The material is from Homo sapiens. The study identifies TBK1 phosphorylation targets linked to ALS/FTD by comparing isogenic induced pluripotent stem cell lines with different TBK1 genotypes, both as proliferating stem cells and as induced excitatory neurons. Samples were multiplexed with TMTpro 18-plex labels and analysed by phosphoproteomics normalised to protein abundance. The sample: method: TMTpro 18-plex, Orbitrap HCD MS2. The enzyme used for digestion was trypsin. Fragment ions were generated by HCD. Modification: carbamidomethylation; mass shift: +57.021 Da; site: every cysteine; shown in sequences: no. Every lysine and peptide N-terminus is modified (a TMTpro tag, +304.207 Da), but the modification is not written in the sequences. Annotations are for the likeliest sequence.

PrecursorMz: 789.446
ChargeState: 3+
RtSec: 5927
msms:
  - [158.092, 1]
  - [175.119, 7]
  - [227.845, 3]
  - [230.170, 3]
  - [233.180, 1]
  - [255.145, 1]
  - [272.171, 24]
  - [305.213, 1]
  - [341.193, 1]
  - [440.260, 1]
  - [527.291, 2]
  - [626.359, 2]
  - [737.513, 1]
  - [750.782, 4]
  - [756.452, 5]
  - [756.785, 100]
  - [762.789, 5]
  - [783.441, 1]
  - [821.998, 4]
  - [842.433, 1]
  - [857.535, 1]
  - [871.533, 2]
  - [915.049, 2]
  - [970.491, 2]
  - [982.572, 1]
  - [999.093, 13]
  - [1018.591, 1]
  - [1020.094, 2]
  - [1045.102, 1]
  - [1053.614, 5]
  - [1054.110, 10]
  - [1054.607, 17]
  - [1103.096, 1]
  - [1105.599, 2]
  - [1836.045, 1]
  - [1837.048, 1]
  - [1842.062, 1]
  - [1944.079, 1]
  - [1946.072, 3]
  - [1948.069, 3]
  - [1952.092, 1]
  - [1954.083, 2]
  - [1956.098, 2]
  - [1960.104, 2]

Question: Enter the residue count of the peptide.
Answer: Its length is 12 residues.

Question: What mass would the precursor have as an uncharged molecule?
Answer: The m/z less the proton mass (1.00728), all multiplied by 3, is 2365.316 Da.

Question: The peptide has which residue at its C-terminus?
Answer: Residue: arginine (R).

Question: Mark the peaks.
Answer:
m/z 175.119: y1
m/z 272.171: y2
m/z 737.513: b1
m/z 821.998: b6^2+
m/z 871.533: b7^2+
m/z 915.049: b8^2+
m/z 158.092: y1-NH3
m/z 255.145: y2-NH3
m/z 341.193: y3-H3PO4
m/z 440.260: y4-H3PO4
m/z 527.291: y5-H3PO4
m/z 626.359: y6-H3PO4
m/z 842.433: y8-H3PO4
m/z 970.491: y9-H3PO4
m/z 999.093: b10-H3PO4^2+
m/z 756.785: precursor-H3PO4^3+
m/z 783.441: precursor-H2O^3+
m/z 305.213: tag ion

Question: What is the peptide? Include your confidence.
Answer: KKEQSEVSVS[+79.9663]PR (near certain, 99%)

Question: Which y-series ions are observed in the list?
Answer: y1 and y2.